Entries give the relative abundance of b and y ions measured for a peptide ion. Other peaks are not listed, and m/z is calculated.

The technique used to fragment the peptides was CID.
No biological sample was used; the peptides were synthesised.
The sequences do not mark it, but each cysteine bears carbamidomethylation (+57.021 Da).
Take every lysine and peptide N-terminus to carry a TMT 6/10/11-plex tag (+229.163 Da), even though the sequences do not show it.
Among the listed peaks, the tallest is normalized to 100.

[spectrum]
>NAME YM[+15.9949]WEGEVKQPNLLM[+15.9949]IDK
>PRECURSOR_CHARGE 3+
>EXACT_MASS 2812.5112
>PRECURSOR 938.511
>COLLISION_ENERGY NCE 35
376.276, 57 [y1]
491.303, 14 [y2]
604.387, 14 [y3]
749.394, 43 [b8(2+)]
813.424, 100 [b9(2+)]
855.391, 29 [b4]
864.506, 14 [y5]
887.039, 29 [y11(2+)]
912.412, 71 [b5]
918.971, 43 [b11(2+)]
975.513, 14 [b12(2+)]
977.590, 14 [y6]
980.071, 14 [y13(2+)]
1032.055, 43 [b13(2+)]
1041.455, 14 [b6]
1105.573, 29 [b14(2+)]
1188.686, 43 [y8]
1219.629, 71 [b16(2+)]

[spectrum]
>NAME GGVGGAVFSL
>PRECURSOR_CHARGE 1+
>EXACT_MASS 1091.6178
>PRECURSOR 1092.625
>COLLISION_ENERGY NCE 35
344.213, 6 [b2]
443.282, 11 [b3]
500.303, 11 [b4]
557.324, 30 [b5]
628.362, 69 [b6]
727.430, 100 [b7]
749.419, 2 [y8]
874.498, 91 [b8]
961.530, 52 [b9]

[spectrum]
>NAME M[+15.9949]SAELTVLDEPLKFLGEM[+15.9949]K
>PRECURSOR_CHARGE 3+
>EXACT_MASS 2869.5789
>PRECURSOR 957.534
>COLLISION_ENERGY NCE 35
768.965, 29 [y9(2+)]
833.486, 100 [y10(2+)]
1081.613, 29 [b15(2+)]
1205.629, 43 [b9]
1247.698, 14 [y18(2+)]
1326.786, 29 [y7]
1334.671, 14 [b10]

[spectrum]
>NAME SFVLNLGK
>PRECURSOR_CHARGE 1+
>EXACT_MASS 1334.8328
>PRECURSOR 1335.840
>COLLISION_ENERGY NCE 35
376.276, 3 [y1]
433.297, 20 [y2]
464.271, 18 [b2]
546.381, 19 [y3]
563.339, 39 [b3]
660.424, 35 [y4]
676.423, 42 [b4]
773.508, 42 [y5]
790.466, 100 [b5]
872.577, 20 [y6]
903.550, 82 [b6]
960.572, 42 [b7]
1019.645, 35 [y7]

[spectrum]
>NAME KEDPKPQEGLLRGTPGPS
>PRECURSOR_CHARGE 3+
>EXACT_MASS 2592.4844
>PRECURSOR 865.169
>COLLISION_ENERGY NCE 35
357.177, 2 [y4]
358.739, 1 [b2(2+)]
416.252, 9 [b3(2+)]
587.428, 3 [b1]
643.408, 5 [b5(2+)]
671.347, 1 [y7]
716.471, 3 [b2]
755.963, 2 [b7(2+)]
784.431, 2 [y8]
820.485, 6 [b8(2+)]
831.498, 83 [b3]
833.478, 14 [y14(2+)]
848.995, 1 [b9(2+)]
882.004, 100 [y15(2+)]
905.538, 1 [b10(2+)]
939.518, 1 [y16(2+)]
954.537, 6 [y10]
962.080, 1 [b11(2+)]
1040.130, 2 [b12(2+)]
1083.579, 2 [y11]
1119.165, 2 [b14(2+)]
1196.202, 1 [b16(2+)]
1211.638, 1 [y12]
1308.691, 14 [y13]
1763.001, 4 [y15]

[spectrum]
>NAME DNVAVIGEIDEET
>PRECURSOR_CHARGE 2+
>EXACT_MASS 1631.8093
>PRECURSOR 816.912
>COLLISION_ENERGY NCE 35
345.197, 18 [b1]
378.151, 2 [y3]
459.240, 4 [b2]
493.178, 5 [y4]
558.308, 12 [b3]
606.262, 10 [y5]
629.346, 27 [b4]
728.414, 80 [b5]
735.304, 9 [y6]
792.326, 55 [y7]
841.498, 100 [b6]
898.520, 4 [b7]
905.410, 48 [y8]
1004.478, 19 [y9]
1027.562, 30 [b8]
1075.515, 13 [y10]
1140.646, 31 [b9]
1174.584, 2 [y11]
1255.673, 9 [b10]
1288.627, 5 [y12]
1384.716, 10 [b11]

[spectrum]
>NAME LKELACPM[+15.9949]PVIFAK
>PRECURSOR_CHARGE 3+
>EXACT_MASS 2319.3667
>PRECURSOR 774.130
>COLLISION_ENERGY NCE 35
376.276, 15 [y1]
415.281, 11 [b3(2+)]
447.313, 22 [y2]
452.297, 11 [y6(2+)]
471.823, 7 [b4(2+)]
507.342, 19 [b5(2+)]
574.341, 30 [y8(2+)]
587.357, 85 [b6(2+)]
594.381, 70 [y3]
635.883, 15 [b7(2+)]
654.356, 11 [y9(2+)]
707.465, 56 [y4]
709.401, 89 [b8(2+)]
806.534, 11 [y5]
807.462, 70 [b10(2+)]
864.004, 30 [b11(2+)]
903.586, 100 [y6]
937.538, 15 [b12(2+)]
942.639, 4 [b4]
973.056, 4 [b13(2+)]
1013.676, 19 [b5]
1050.622, 7 [y7]
1147.675, 19 [y8]
1173.707, 41 [b6]
1417.795, 7 [b8]

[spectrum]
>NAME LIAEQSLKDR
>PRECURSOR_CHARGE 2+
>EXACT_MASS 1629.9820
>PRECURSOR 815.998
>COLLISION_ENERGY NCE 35
343.254, 34 [b1]
456.338, 31 [b2]
488.293, 7 [y6(2+)]
527.375, 21 [b3]
552.814, 7 [y7(2+)]
588.333, 7 [y8(2+)]
644.875, 14 [y9(2+)]
647.404, 10 [y3]
656.418, 31 [b4]
671.429, 21 [b8(2+)]
728.942, 97 [b9(2+)]
760.488, 14 [y4]
784.477, 100 [b5]
847.520, 10 [y5]
871.509, 10 [b6]
975.578, 28 [y6]
984.593, 7 [b7]
1104.621, 21 [y7]
1175.658, 38 [y8]
1288.742, 31 [y9]
1341.851, 7 [b8]
1456.878, 76 [b9]